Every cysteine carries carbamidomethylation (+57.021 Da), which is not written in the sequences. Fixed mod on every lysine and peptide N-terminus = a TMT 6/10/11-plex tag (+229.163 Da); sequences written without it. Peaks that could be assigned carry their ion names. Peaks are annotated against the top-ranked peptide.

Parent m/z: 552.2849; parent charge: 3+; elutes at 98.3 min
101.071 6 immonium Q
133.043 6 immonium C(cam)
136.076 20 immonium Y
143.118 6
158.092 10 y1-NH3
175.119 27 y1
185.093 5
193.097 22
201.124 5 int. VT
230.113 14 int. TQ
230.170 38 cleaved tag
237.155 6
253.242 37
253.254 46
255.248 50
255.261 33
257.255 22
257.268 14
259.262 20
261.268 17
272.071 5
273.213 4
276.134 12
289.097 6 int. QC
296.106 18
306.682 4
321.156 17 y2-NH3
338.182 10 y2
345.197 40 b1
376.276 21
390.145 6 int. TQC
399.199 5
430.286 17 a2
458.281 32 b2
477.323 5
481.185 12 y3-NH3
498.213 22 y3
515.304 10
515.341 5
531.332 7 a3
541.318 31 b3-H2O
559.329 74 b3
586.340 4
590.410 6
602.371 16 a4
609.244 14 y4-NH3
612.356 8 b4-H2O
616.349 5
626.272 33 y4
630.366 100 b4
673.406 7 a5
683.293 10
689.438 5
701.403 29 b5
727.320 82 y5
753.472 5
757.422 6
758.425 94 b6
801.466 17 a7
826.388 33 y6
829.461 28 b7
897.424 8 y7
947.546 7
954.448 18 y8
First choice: DLTAAGAVTQCYR, very high, 99%
Molecular formula: C67[13C]4H116N19[15N]O23S | Mass error: -1.1 ppm | Matched intensity: 68% | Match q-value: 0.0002 | Source protein: 60S ribosomal protein L18a (MGAL_10B061238, A0A8B6F3Z0) | Position in protein: 99-111 | Protein's organism: Mytilus galloprovincialis | Precursor neutral mass: 1653.833 Da | Stretches of unproven order: none

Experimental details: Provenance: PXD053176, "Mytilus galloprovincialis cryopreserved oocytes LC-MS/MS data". The sample was prepared from Mytilus galloprovincialis. The sample: material: oocytes; multiplexed conditions: seawater control, DMSO 1.5 M, ethylene glycol 1.5 M, each cryoprotectant with flash freezing or monitored slow freezing; fraction: 3. Digestion: trypsin. The data come from LTQ Orbitrap Elite.